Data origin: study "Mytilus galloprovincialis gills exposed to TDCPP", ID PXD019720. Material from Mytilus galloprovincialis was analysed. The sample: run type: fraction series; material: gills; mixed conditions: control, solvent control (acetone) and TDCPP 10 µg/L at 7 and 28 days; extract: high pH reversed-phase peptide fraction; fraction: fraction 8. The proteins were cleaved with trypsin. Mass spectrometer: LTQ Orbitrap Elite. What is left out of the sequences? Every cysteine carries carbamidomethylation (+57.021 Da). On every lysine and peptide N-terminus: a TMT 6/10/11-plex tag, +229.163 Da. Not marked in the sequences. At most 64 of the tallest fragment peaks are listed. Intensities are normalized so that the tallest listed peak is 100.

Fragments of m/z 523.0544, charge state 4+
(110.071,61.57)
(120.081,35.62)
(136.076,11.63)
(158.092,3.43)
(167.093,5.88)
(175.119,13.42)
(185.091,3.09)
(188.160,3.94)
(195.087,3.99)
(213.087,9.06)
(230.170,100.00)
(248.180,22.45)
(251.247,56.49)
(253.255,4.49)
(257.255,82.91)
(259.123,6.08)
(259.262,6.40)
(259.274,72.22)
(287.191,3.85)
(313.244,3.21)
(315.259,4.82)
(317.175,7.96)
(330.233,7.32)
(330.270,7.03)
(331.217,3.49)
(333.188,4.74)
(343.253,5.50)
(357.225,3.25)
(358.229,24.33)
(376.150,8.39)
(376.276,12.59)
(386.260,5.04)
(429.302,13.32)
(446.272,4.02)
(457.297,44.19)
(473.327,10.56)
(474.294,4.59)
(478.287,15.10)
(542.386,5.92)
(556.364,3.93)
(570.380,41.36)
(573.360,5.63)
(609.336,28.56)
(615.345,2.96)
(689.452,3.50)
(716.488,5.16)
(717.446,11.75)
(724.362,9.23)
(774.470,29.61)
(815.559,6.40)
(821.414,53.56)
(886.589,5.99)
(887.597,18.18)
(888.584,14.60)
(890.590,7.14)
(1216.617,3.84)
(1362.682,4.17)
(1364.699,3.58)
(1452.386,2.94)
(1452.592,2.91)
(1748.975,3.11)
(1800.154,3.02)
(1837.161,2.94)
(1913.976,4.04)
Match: GAVLFGHKPDYIASR, probability 99%
Chemical formula: C91[13C]8H155N23[15N]2O24
Calculated monoisotopic mass: 2088.1886 Da
Error: -0.0 ppm
Intensity explained: 55%
Bond coverage: 12 of 14
Protein: Uncharacterized protein (MGAL_10B035498, A0A8B6CY57)
Residues: 424-438
Protein's organism: Mytilus galloprovincialis
Stretches of unproven order: H7-K8, A13-S14
Assignments: imm H 110.071, imm F 120.081, imm Y 136.076, y(1)-NH3 158.092, internal-GH-CO 167.093, y(1) 175.119, internal-PD-CO 185.091, internal-GH 195.087, internal-PD 213.087, whole tag 230.170, b(1) 287.191, a(2) 330.233, y(3) 333.188, b(2) 358.229, internal-PDY 376.150, a(3) 429.302, y(4) 446.272, b(3) 457.297, a(4) 542.386, b(4) 570.380, y(5) 609.336, a(5) 689.452, b(5) 717.446, y(6) 724.362, b(6) 774.470, y(7) 821.414